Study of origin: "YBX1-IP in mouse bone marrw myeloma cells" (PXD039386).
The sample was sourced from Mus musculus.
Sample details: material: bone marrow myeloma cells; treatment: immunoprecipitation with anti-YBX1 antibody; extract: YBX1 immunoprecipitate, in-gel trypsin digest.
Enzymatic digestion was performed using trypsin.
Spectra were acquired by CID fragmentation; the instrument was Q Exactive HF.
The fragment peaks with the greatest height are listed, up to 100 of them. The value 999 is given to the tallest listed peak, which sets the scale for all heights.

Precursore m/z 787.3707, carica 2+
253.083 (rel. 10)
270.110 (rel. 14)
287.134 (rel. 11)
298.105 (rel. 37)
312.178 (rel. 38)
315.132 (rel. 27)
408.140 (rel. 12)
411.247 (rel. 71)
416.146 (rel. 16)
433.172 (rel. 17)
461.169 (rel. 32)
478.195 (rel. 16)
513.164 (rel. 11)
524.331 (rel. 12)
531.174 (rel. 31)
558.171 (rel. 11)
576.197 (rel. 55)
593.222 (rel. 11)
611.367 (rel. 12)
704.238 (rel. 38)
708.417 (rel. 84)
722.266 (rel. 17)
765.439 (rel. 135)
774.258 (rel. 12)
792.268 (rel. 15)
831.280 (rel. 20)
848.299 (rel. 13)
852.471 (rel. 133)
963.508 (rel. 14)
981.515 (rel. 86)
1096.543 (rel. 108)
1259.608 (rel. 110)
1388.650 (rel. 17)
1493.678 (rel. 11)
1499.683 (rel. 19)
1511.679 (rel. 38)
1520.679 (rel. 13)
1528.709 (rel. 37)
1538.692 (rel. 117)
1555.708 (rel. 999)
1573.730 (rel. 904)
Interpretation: [Carbamidomethyl]-QEYDESGPSIVHR
Match confidence: 65%
Lower-ranked matches: QE[Carbamidomethyl]YDESGPSIVHR (prob. 15%)
Positional isomers that this scan does not fully resolve.
Interpreted peaks (top candidate): 287.134 (a2) | 298.105 (b2-NH3) | 312.178 (y2) | 315.132 (b2) | 408.140 (int(EYD)) | 411.247 (y3) | 461.169 (b3-NH3) | 478.195 (b3) | 524.331 (y4) | 576.197 (b4-NH3) | 593.222 (b4) | 611.367 (y5) | 708.417 (y6) | 722.266 (b5) | 765.439 (y7) | 792.268 (b6-NH3) | 852.471 (y8) | 963.508 (y9-H2O) | 981.515 (y9) | 1096.543 (y10) | 1259.608 (y11) | 1388.650 (y12) | 1573.730 (p)